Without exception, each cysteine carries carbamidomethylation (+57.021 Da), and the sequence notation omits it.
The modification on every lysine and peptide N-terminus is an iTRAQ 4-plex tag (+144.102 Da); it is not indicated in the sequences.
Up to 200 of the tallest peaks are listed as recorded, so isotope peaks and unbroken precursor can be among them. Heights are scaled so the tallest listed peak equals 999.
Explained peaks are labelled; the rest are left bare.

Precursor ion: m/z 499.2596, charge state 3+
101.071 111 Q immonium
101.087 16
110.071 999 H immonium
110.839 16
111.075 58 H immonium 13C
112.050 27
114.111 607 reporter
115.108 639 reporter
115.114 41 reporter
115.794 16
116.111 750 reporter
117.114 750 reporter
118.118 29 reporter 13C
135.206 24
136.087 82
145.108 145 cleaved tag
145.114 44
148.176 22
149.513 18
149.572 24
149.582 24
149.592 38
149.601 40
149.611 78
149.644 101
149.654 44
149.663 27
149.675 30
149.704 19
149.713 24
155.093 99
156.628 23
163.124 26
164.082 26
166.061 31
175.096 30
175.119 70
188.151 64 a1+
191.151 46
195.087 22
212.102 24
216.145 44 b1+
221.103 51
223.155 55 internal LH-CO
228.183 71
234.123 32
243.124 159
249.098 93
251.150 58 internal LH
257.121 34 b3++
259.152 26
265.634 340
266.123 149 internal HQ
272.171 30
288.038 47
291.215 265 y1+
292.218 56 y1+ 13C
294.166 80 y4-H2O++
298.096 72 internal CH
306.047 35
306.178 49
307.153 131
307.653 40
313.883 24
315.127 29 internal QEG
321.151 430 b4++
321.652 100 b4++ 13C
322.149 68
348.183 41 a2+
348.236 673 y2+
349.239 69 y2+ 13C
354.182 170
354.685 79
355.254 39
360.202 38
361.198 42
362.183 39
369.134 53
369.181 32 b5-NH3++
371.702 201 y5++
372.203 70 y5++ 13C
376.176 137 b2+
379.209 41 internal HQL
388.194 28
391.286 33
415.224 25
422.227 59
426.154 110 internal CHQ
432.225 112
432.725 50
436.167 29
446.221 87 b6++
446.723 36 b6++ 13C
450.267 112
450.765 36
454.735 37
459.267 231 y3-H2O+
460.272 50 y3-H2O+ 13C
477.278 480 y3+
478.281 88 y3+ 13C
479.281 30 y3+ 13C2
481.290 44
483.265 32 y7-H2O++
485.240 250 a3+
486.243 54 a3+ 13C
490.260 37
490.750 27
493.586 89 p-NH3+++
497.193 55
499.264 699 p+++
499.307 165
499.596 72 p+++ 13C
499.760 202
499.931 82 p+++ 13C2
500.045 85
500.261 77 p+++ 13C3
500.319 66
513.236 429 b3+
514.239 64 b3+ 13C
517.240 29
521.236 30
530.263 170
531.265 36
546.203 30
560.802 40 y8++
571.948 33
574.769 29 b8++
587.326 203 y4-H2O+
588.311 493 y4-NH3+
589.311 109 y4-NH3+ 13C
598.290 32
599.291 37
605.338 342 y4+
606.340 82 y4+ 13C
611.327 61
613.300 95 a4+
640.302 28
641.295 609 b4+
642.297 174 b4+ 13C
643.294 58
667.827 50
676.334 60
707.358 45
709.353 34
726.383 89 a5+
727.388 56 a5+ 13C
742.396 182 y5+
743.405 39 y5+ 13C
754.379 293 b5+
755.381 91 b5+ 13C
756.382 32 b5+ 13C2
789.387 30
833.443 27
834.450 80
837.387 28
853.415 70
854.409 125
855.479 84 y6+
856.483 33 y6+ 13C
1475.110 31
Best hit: ACHQLHQEGK
Estimated probability: 0.99
Molecular formula: C57[13C]6H102N20[15N]2O18S
Calculated monoisotopic mass: 1494.7605 Da
Share of listed intensity explained: 72%
Precursor neutral mass: 1494.757 Da
Residues whose order the peaks leave open: none

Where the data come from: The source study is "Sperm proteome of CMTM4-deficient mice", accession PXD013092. The sample under study is from Mus musculus. Experimental condition: material: sperm; itraq mix: Cmtm4 knockout and wild type. Cleaved with trypsin. What were the spectra measured on? Q Exactive.